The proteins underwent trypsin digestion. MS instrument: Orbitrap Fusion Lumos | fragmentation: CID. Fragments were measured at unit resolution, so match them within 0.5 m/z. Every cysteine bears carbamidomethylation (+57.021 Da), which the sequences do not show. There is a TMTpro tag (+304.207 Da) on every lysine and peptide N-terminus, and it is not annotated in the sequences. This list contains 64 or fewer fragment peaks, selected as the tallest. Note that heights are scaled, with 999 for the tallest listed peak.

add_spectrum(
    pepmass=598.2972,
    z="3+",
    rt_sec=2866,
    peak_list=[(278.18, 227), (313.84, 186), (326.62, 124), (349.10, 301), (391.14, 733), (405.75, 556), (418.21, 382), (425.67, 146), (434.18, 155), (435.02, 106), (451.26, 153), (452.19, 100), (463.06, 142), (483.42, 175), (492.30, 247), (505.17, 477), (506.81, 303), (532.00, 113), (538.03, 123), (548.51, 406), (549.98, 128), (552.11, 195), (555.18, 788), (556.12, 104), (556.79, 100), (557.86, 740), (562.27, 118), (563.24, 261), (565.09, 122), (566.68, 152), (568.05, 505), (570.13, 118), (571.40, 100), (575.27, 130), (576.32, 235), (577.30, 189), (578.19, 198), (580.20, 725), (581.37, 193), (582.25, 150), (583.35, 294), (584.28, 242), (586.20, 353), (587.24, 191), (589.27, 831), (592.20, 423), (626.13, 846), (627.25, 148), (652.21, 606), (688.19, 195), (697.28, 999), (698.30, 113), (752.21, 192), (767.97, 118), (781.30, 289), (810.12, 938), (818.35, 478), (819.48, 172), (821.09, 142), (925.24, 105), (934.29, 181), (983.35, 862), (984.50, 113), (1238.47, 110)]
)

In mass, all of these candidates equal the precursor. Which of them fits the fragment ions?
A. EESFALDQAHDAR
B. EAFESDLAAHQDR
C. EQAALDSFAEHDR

Answer: B, EAFESDLAAHQDR.

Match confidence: 99%
Interpreted peaks: y4++ = 278.18; y6++ = 349.10; y7++ = 405.75; y3 = 418.21; b1 = 434.18; y8++ = 463.06; b6++ = 492.30; b2 = 505.17; y9++ = 506.81; b7++ = 548.51; y4 = 555.18; y4 iso1 = 556.12; y10-H2O++ = 562.27; y10++ = 571.40; b8-H2O++ = 575.27; precursor-H2O+++ = 592.20; y5 = 626.13; y5 iso1 = 627.25; b3 = 652.21; b10++ = 688.19; y6 = 697.28; y6 iso1 = 698.30; b11++ = 752.21; b4 = 781.30; b12++ = 810.12; y8 = 925.24; b6 = 983.35; b6 iso1 = 984.50; b9 = 1238.47